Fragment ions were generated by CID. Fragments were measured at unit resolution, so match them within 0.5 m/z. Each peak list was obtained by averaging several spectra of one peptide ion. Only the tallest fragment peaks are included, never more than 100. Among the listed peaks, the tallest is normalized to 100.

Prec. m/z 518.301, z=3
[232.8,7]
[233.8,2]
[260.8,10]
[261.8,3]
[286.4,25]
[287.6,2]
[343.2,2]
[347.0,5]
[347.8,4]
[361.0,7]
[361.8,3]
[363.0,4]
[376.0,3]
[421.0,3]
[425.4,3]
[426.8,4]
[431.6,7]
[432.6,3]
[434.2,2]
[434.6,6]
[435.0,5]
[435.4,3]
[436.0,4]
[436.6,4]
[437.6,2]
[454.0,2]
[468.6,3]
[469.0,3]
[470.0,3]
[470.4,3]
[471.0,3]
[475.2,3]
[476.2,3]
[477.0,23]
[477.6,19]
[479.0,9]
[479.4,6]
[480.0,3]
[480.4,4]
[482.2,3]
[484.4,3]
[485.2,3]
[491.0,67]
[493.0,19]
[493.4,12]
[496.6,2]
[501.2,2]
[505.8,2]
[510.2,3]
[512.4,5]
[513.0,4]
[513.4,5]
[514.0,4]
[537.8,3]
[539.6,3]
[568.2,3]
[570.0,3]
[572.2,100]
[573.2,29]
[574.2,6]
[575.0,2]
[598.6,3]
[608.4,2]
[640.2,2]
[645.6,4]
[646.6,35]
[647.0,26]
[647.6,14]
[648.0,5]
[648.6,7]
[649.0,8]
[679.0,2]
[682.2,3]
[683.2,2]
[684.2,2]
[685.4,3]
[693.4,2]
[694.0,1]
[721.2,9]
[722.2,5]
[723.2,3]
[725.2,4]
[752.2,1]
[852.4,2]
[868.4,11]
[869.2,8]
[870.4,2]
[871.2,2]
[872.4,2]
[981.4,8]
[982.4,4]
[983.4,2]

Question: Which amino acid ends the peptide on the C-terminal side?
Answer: Lysine (K)

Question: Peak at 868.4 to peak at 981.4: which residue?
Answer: Gap: 113.0 | Match: leucine or isoleucine (L/I) | Residue mass: 113.1

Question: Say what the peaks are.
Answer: y4 475.2, y5 572.2, y6 685.4, y8 2+ 493.0, y11 2+ 646.6, b2 260.8, b5 568.2, b6 682.2, b7 868.4, b8 981.4, b8 2+ 491.0, y5 isotope 573.2, b8 isotope 982.4

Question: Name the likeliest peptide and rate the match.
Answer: FLPPINWIPVTQK
Confidence: 99%